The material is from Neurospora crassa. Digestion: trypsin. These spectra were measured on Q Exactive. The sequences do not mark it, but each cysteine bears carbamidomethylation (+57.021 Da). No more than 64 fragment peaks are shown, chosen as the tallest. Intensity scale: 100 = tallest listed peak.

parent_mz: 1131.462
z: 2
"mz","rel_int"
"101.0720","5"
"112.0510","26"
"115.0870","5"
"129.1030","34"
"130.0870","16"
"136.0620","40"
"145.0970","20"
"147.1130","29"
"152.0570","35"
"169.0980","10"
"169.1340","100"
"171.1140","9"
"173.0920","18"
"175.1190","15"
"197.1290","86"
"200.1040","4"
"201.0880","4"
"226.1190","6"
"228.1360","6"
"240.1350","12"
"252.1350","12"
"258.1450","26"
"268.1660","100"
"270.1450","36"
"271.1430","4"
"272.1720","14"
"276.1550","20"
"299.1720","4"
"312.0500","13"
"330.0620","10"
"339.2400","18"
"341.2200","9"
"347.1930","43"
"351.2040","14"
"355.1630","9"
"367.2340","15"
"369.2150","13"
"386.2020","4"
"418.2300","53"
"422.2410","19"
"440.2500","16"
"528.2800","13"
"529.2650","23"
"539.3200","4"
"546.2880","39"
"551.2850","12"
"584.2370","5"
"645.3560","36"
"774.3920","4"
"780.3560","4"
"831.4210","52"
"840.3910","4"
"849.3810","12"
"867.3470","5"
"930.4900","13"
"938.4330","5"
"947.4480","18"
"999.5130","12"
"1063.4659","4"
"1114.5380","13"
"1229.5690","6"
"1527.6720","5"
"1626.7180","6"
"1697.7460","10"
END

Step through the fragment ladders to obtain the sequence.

The precursor sits at m/z 1131.462 with charge 2+, so the neutral mass is 2260.909 Da.

y series | from C-terminus | start H2O + H+ (19.018):
y1 147.1130: +128.0952 = K
y2 276.1550: +129.0420 = E
y3 347.1930: +71.0380 = A
y4 418.2300: +71.0370 = A
y5 546.2880: +128.0580 = Q
y6 645.3560: +99.0680 = V
y7 774.3920: +129.0360 = E
y8 831.4210: +57.0290 = G
y9 930.4900: +99.0690 = V
Intact peptide (MH+) less the final y ion: 1331.43 = a gap of unknown composition

b ladder from the N-terminus, baseline proton = 1.007:
b2 173.0920: +172.0847 = maybe A + T; order not shown
b3 270.1450: +97.0530 = P
b4 369.2150: +99.0700 = V
b5 440.2500: +71.0350 = A
b6 539.3200: +99.0700 = V

Given the precursor mass, the b ion at 539.3200 and the y ion at 930.4900 break bonds that are 793.11 apart: a gap of unknown composition

These singly charged ions give only part of the sequence: [172.0847]PVAV[793.11]VGEVQAAEK.

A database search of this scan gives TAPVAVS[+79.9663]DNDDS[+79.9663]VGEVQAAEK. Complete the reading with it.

TA weighs 172.085, for the gap of 172.0847.
S[+79.9663]DNDDS[+79.9663] weighs 793.120, for the gap of 793.11.
The whole peptide comes to 2260.914 Da, against 2260.909 measured.

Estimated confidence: almost certain, 99%
Annotation: PV-CO internal 169.1340, APV internal 268.1660, PV internal 197.1290, y4 418.2300, y8 831.4210, y3 347.1930, y5 546.2880, y6 645.3560, b3 270.1450, y1-H2O 129.1030, y1 147.1130, y2-H2O 258.1450, y5-NH3 529.2650, a2 145.0970, y2 276.1550, b5-H2O 422.2410, b2 173.0920, y1-NH3 130.0870, b5 440.2500, PVAV internal 367.2340, b4-H2O 351.2040, b4 369.2150, y11-H3PO4 1114.5380, y9 930.4900, y5-H2O 528.2800, b3-H2O 252.1350, y10-H3PO4 999.5130, AP internal 169.0980, VA internal 171.1140, a4 341.2200, y12-H3PO4 1229.5690, VQ internal 228.1360, Imm-Q 101.0720, y7 774.3920, AE internal 201.0880, VQA internal 299.1720, QA internal 200.1040, b6 539.3200